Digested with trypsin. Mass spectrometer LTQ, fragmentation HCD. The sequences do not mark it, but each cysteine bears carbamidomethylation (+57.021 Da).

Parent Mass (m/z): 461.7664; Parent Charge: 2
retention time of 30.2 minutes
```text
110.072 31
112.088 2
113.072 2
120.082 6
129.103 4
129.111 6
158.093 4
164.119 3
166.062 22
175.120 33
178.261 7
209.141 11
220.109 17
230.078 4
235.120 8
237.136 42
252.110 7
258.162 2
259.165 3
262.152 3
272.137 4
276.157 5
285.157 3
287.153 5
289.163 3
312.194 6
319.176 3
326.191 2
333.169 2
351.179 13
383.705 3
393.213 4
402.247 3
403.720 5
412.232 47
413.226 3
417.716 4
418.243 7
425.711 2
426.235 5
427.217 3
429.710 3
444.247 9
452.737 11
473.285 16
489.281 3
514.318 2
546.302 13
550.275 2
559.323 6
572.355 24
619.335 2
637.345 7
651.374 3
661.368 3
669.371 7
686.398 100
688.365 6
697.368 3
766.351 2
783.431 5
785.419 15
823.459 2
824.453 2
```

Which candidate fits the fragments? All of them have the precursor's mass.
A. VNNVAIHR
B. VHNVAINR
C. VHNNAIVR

The peptide is VHNVAINR (B). Counting the matched b and y ions gives 3 for A, 10 for B and 7 for C.

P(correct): 99%
Assigned peaks:
imm(H) 110.072
imm(R-NH3) 112.088
y1-NH3 158.093
y1 175.120
a2 209.141
b2 237.136
int HN 252.110
y2-NH3 272.137
int NVA 285.157
y2 289.163
b3-H2O 333.169
b3 351.179
y3 402.247
y7-NH3++ 403.720
y7++ 412.232
y4 473.285
y5 572.355
y6-NH3 669.371
y6 686.398
y7 823.459